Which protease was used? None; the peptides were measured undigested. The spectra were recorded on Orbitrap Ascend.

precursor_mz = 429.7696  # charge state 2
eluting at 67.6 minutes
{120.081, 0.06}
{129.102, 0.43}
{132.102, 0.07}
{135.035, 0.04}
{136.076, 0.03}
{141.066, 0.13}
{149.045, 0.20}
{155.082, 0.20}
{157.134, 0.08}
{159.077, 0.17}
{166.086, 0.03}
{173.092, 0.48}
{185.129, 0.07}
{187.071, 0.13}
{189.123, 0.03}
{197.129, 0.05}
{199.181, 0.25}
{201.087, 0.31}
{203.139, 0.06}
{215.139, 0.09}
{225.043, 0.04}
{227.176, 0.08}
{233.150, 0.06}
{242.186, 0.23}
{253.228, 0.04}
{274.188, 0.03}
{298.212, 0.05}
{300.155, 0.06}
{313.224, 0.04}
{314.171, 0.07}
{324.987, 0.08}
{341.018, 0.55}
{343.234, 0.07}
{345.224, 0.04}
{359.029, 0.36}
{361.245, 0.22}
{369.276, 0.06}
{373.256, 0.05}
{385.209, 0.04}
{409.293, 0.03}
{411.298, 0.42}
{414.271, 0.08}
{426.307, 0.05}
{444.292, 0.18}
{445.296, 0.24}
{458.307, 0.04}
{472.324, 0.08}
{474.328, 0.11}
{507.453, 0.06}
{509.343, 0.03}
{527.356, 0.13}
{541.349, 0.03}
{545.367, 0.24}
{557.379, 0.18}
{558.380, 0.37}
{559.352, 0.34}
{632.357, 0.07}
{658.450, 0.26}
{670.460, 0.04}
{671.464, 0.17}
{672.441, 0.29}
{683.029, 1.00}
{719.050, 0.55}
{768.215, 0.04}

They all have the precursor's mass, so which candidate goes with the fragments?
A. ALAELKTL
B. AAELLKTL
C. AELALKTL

Choice C, AELALKTL.

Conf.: very high
Fragment matches: 173.09 a2; 201.09 b2; 658.45 y6; 545.37 y5; 361.25 y3; 527.36 y5-H2O; 474.33 y4; 215.14 y2-H2O; 414.27 int ALKT; 314.17 b3; 343.23 y3-H2O; 132.10 y1; 233.15 y2; 298.21 int LAL; 426.31 int LALK; 385.21 b4; 313.22 int ALK